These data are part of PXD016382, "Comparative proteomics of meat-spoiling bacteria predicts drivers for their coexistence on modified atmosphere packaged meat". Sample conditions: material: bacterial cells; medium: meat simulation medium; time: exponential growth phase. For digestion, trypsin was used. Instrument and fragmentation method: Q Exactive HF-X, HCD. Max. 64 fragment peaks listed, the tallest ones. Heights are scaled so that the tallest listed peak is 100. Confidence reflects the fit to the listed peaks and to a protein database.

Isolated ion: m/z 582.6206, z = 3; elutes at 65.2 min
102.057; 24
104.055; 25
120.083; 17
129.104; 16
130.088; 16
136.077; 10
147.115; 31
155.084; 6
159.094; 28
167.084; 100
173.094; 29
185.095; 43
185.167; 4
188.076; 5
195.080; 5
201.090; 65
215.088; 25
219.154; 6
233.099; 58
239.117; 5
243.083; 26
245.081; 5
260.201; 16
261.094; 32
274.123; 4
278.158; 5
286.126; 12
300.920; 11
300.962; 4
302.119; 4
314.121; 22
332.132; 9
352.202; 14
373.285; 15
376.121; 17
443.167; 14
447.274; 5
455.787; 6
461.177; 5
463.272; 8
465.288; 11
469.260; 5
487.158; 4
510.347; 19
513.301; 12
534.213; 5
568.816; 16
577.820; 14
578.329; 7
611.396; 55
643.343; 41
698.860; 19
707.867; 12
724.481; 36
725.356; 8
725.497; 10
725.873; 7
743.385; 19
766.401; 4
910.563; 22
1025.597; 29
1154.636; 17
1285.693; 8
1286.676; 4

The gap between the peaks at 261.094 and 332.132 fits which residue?
A gap of 71.038 fits alanine (A), residue mass 71.037.

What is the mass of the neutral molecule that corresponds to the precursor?
Take the m/z, subtract 1.00728, multiply what remains by 3, and you get 1744.840 Da.

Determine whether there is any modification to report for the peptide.
No.

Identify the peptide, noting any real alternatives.
EMAEMEDWITHLLK
Chance of being right: 0.99
Alternatives: none

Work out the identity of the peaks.
a1+ (102.06); M immonium (104.06); y1-H2O+ (129.10); y1-NH3+ (130.09); y1+ (147.12); W immonium (159.09); internal-AE-CO (173.09); internal-AE (201.09); a2+ (233.10); internal-TH (239.12); b2-H2O+ (243.08); internal-ED (245.08); y2+ (260.20); b2+ (261.09); internal-DW-CO (274.12); internal-DW (302.12); b3-H2O+ (314.12); b3+ (332.13); internal-ITH (352.20); y3+ (373.29); internal-MED (376.12); b4-H2O+ (443.17); y7-NH3++ (447.27); y7++ (455.79); b4+ (461.18); internal-ITHL (465.29); y4+ (510.35); y8++ (513.30); y9-H2O++ (568.82); y9++ (577.82); y5+ (611.40); y10++ (643.34); y11-H2O++ (698.86); y11++ (707.87); y6+ (724.48); y12++ (743.39); y7+ (910.56); y8+ (1025.60); y9+ (1154.64)

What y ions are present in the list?
y1, y2, y3, y4, y5, y6, y7, y8, y9, y10, y11 and y12.

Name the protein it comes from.
tRNA-dihydrouridine synthase (MX635_12340, A0AAW8RCL1, Carnobacterium divergens), residues 150 to 163; the same sequence is also encoded elsewhere (other genes: 1).